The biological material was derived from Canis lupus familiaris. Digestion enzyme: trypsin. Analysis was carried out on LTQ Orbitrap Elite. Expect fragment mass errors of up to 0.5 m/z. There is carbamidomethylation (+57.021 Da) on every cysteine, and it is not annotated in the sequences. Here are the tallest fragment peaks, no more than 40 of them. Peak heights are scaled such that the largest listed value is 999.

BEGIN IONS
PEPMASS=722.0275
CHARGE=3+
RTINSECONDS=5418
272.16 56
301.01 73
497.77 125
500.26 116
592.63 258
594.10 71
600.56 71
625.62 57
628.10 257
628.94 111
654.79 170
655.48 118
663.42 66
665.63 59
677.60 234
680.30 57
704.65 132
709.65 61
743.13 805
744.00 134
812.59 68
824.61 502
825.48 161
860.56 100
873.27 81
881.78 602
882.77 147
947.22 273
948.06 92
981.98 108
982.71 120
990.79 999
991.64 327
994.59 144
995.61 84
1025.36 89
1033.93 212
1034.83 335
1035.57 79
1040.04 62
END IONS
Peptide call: PSSMNYMVAPVTGNDVGIRR
Est. probability: 0.99
Other contenders: nothing close
PTMs: none; Formula: C91H150N28O29S2; Precursor mass error: +1.9 ppm; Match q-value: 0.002; Order not fixed by the main ion series: P10-D15, V16-R20
Fragment annotation:
m/z 600.56: y5
m/z 301.01: y5^2
m/z 592.63: y11^2
m/z 628.10: y12^2
m/z 677.60: y13^2
m/z 743.13: y14^2
m/z 824.61: y15^2
m/z 881.78: y16^2
m/z 947.22: y17^2
m/z 990.79: y18^2
m/z 1033.93: y19^2
m/z 272.16: b3
m/z 680.30: b6
m/z 500.26: b5-17
m/z 663.42: b6-17